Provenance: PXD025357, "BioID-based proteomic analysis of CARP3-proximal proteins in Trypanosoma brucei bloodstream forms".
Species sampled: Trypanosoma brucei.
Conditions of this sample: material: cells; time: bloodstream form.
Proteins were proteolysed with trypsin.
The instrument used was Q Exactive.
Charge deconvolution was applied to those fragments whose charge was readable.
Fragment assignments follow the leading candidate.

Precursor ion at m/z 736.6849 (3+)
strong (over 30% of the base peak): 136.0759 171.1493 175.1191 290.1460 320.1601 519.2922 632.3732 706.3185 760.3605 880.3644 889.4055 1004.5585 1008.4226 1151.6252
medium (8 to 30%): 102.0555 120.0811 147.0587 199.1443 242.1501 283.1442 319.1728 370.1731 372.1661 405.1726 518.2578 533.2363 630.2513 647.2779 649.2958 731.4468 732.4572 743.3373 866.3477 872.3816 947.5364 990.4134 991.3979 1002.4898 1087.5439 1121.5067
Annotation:
  175.1191 y1
  290.1460 y2
  405.1726 y3
  518.2578 y4
  649.2958 y5
  706.3185 y6
  880.3644 y7
  1008.4226 y8
  1121.5067 y9
  199.1443 b2
  1087.5439 b10
  990.4134 y8-H2O
  991.3979 y8-NH3
  171.1493 a2
  242.1501 internal IQ
  370.1731 internal PGTN
  533.2363 internal PGTNY
  647.2779 internal PGTNYN
  102.0555 imm(E)
  136.0759 imm(Y)
Interpretation: VVPGTNYNLEIQC[Propionamide]GMIDDR (prob. 0.90)
Modified residues: propionamide on C13 | Theoretical neutral mass: 2207.0351 Da | Mass error: -1.0 ppm | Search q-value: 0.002 | Protein: Sodium stibogluconate resistance protein (Tb07.27E10.660, Q57ZF5) | Taxon: Trypanosoma brucei | Order not shown by the fragments: P3-E10